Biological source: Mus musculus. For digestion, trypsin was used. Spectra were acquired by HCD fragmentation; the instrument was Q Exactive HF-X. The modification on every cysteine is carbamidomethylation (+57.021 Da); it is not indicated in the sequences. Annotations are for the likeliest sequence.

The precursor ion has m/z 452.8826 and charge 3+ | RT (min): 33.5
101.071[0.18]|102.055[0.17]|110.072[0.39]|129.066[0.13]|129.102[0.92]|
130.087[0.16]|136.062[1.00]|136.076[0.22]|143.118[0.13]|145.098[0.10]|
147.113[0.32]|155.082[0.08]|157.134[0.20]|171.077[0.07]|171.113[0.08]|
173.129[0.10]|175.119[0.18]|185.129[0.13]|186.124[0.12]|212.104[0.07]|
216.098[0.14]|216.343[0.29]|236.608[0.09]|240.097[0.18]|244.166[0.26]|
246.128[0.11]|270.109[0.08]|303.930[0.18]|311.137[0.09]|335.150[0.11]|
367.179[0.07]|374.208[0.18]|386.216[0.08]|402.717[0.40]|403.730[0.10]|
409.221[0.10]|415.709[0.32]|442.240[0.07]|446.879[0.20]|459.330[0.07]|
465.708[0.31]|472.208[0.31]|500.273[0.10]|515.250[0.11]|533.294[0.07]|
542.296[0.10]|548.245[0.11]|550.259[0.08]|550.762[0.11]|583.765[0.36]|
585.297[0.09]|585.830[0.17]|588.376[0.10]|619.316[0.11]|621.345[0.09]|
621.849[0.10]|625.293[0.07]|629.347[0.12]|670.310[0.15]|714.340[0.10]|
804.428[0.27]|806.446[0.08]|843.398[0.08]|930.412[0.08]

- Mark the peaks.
  175.119 → y1 +R
335.150 → y2 +C
472.208 → y3 +H
236.608 → y3^2
585.297 → y4 +I
714.340 → y5 +E
930.412 → y7 +SE
465.708 → y7^2
515.250 → y8^2 +V
550.762 → y9^2 +A
240.097 → b2-NH3
311.137 → b3-NH3
409.221 → b4-H2O
625.293 → b6-H2O
101.071 → a1
446.879 → precursor-H2O^3
102.055 → immonium E
110.072 → immonium H

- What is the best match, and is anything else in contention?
  QQAVSEEIHCR (99%)